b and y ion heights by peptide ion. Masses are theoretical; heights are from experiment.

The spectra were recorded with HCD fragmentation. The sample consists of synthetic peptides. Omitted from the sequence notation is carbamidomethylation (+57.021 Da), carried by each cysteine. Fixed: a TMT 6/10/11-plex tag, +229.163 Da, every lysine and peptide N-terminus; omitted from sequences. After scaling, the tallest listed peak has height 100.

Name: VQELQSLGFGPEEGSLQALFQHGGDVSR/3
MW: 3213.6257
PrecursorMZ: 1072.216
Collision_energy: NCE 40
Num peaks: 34
175.119 24 y1
262.151 9 y2
329.239 32 b1
361.219 59 y3
364.178 10 y7^2
428.207 1 y8^2
457.297 33 b2
476.246 4 y4
501.741 2 y9^2
533.268 10 y5
586.340 100 b3
590.289 60 y6
593.802 1 y11^2
699.424 73 b4
727.348 51 y7
827.482 82 b5
855.407 25 y8
914.514 78 b6
1002.475 45 y9
1027.599 33 b7
1084.620 64 b8
1115.559 29 y10
1186.596 38 y11
1231.688 29 b9
1288.710 24 b10
1314.655 21 y12
1427.739 11 y13
1514.771 9 y14
1571.792 15 y15
1643.848 2 b13
1700.835 6 y16
1829.878 2 y17
1926.930 3 y18
1983.952 3 y19

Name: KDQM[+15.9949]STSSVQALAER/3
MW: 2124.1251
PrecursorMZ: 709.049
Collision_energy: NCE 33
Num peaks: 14
175.119 32 y1
351.731 100 b2^2
415.760 16 b3^2
489.278 5 b4^2
559.320 5 y5
670.350 11 b8^2
687.378 16 y6
719.884 5 b9^2
783.914 5 b10^2
819.432 11 b11^2
873.479 11 y8
960.511 11 y9
1061.559 11 y10
1148.591 5 y11

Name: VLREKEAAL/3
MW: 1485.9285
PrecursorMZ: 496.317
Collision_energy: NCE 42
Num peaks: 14
132.102 98 y1
203.139 49 y2
274.176 1 y3
299.716 23 b3^2
329.239 100 b1
364.237 13 b4^2
442.323 58 b2
523.314 12 y7^2
579.856 22 y8^2
607.387 9 b6^2
642.906 7 b7^2
727.466 16 b4
760.477 8 y5
889.519 10 y6

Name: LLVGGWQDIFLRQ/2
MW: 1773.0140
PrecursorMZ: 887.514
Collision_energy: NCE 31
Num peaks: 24
147.076 5 y1
303.178 10 y2
343.254 96 b1
416.262 8 y3
456.338 100 b2
555.407 82 b3
563.330 16 y4
612.428 22 b4
669.450 16 b5
676.414 93 y5
791.441 10 y6
814.480 63 b12^2
855.529 14 b6
919.500 10 y7
983.588 9 b7
1098.615 73 b8
1105.579 6 y8
1162.600 14 y9
1211.699 16 b9
1219.622 69 y10
1318.690 44 y11
1358.767 9 b10
1431.774 40 y12
1471.851 3 b11

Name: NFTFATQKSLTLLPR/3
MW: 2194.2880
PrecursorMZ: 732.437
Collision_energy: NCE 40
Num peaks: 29
175.119 100 y1
272.172 70 y2
344.213 85 b1
385.256 20 y3
491.282 43 b2
498.340 16 y4
578.884 6 y8^2
592.329 57 b3
599.388 21 y5
693.438 12 y10^2
698.903 23 b8^2
712.472 15 y6
728.956 14 y11^2
739.398 53 b4
742.419 32 b9^2
798.961 34 b10^2
799.504 42 y7
802.490 17 y12^2
810.435 44 b5
849.485 60 b11^2
853.014 13 y13^2
906.027 13 b12^2
911.482 21 b6
926.548 17 y14^2
962.569 10 b13^2
1039.541 16 b7
1156.761 10 y8
1284.820 9 y9
1385.868 13 y10

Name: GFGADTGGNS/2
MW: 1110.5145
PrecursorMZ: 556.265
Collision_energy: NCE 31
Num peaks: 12
106.050 5 y1
220.093 14 y2
277.114 3 y3
287.192 4 b1
334.136 3 y4
434.260 12 b2
491.282 18 b3
562.319 52 b4
677.346 100 b5
778.393 52 b6
835.415 47 b7
892.436 82 b8

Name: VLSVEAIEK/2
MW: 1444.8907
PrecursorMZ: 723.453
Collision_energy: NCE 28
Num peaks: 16
329.239 100 b1
376.276 60 y1
442.323 54 b2
505.318 38 y2
529.355 24 b3
618.402 18 y3
628.423 24 b4
689.440 27 y4
757.466 23 b5
818.482 21 y5
828.503 12 b6
917.551 8 y6
941.587 10 b7
1004.583 18 y7
1070.630 8 b8
1117.667 22 y8

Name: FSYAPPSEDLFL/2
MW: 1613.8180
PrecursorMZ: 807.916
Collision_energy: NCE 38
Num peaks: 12
132.102 1 y1
279.170 12 y2
377.239 6 b1
464.271 11 b2
627.334 33 b3
698.371 100 b4
795.424 5 b5
917.461 2 y8
979.509 1 b7
1108.551 1 b8
1223.578 18 b9
1336.662 2 b10

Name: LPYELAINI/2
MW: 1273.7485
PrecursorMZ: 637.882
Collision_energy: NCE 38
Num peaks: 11
132.102 4 y1
246.145 19 y2
343.254 38 b1
359.229 2 y3
440.307 3 b2
603.370 15 b3
732.413 100 b4
845.497 47 b5
916.534 59 b6
1029.618 4 b7
1143.661 1 b8

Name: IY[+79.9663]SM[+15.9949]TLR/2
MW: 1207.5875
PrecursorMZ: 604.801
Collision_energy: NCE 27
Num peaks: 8
175.119 100 y1
288.203 19 y2
343.254 13 b1
389.251 6 y3
586.284 5 b2
820.351 6 b4
921.399 7 b5
1034.483 14 b6

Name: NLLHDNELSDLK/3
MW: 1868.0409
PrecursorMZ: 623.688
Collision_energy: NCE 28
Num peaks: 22
354.224 10 b4^2
376.276 21 y1
411.737 22 b5^2
457.297 5 b2
468.759 21 b6^2
489.360 23 y2
533.280 100 b7^2
570.381 16 b3
581.811 3 y8^2
589.822 54 b8^2
604.387 23 y3
633.338 13 b9^2
650.341 5 y9^2
690.852 24 b10^2
691.419 51 y4
707.440 6 b4
747.393 5 b11^2
804.503 18 y5
822.467 3 b5
933.545 4 y6
1047.588 4 y7
1162.615 3 y8

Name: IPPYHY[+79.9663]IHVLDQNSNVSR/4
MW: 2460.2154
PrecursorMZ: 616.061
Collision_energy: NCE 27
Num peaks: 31
175.119 7 y1
262.151 14 y2
343.254 25 b1
361.219 11 y3
419.245 12 b5^2
444.223 36 b8^3
475.262 25 y4
477.246 37 b9^3
514.941 49 b10^3
540.759 11 b6^2
553.283 94 b11^3
562.294 49 y5
566.291 11 y10^2
587.940 13 y14^3
595.969 51 b12^3
597.302 10 b7^2
633.983 43 b13^3
662.994 14 b14^3
665.831 100 b8^2
676.337 43 y6
700.423 16 b4
701.008 12 b15^3
715.365 34 b9^2
771.907 11 b10^2
804.396 26 y7
812.878 21 y13^2
829.421 25 b11^2
881.407 15 y14^2
893.450 9 b12^2
919.423 49 y8
1032.507 20 y9